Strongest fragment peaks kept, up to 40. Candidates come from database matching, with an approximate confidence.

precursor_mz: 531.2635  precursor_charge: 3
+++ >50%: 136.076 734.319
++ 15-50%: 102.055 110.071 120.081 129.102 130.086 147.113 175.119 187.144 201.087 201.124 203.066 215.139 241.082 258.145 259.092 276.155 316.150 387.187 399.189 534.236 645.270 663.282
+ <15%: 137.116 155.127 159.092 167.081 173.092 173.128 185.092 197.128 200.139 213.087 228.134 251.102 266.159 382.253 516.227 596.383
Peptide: ISDLTTNLAEEEEK (very strong, 99%)
Mods: none
Calculated mass: 1590.7625 Da
Precursor error: +3.9 ppm
Protein match: Myosin-11 (MYH11, P35749)
Residues: 1008-1021
Order taken from the database: I1-S2, L4-L8
Peak assignments:
102.055: E immonium
129.102: y1-H2O
130.086: y1-NH3
147.113: y1
173.128: a2
201.124: b2
258.145: y2-H2O
276.155: y2
316.150: b3
387.187: y3-H2O
516.227: y4-H2O
534.236: y4
645.270: y5-H2O
663.282: y5
734.319: y6

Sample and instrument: Taxon: Homo sapiens. Sample details: material: breast tumour tissue (FFPE) spiked with super-SILAC mix. Protease for the digest: trypsin. Note that fragmentation was by HCD.